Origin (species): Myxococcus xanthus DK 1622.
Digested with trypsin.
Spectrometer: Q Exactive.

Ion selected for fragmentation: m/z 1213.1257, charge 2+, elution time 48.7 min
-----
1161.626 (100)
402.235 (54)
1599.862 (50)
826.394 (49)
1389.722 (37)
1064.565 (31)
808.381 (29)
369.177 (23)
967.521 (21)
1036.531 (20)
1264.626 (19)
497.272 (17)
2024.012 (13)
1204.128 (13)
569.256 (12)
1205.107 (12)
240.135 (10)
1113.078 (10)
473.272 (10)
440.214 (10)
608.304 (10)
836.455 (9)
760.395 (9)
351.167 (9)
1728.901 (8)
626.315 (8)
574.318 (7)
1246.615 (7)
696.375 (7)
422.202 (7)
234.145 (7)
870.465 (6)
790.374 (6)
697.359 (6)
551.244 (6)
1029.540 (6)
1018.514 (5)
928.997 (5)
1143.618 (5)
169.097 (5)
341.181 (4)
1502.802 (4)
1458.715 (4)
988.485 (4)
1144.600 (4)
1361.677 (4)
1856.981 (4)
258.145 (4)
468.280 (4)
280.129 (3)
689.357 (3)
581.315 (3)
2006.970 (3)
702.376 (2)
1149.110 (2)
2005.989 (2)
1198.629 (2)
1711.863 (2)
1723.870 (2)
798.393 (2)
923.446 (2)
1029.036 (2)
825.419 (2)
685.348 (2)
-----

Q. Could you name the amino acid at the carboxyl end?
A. K = lysine.

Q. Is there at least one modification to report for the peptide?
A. No, none to report.

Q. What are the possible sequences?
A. EAPAAEKEPLPMPPPPAQTAPASK [99%]

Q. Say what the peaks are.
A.
1161.626  y12
402.235  y4
1599.862  y16
826.394  b8
1389.722  y14
1064.565  y11
808.381  b8-H2O
369.177  b4
967.521  y10
1036.531  b10
1264.626  b12
497.272  internal PAAEK
2024.012  b20
1204.128  p-H2O++
569.256  b6
240.135  internal APA
1113.078  y22++
473.272  y5
440.214  b5
351.167  b4-H2O
1728.901  y17
626.315  internal PAAEKE
574.318  y6
1246.615  b12-H2O
422.202  b5-H2O
234.145  y2
870.465  y9
551.244  b6-H2O
1018.514  b10-H2O
928.997  y18++
1143.618  y12-H2O
169.097  internal AP
341.181  a4
1502.802  y15
1458.715  b14
1144.600  y12-NH3
1361.677  b13
1856.981  y18
258.145  internal EK
468.280  internal KEPL
280.129  b3-H2O
581.315  y12++
2006.970  b20-NH3
702.376  y7
2005.989  b20-H2O
1711.863  y17-NH3
1723.870  b17
798.393  a8
923.446  b9
1029.036  y20++
685.348  y7-NH3

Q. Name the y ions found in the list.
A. y2, y4, y5, y6, y7, y9, y10, y11, y12, y14, y15, y16, y17, y18, y20 and y22.

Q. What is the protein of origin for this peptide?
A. PEGA domain-containing protein (MXAN_5743, Q1D0E3), residues 504 to 527.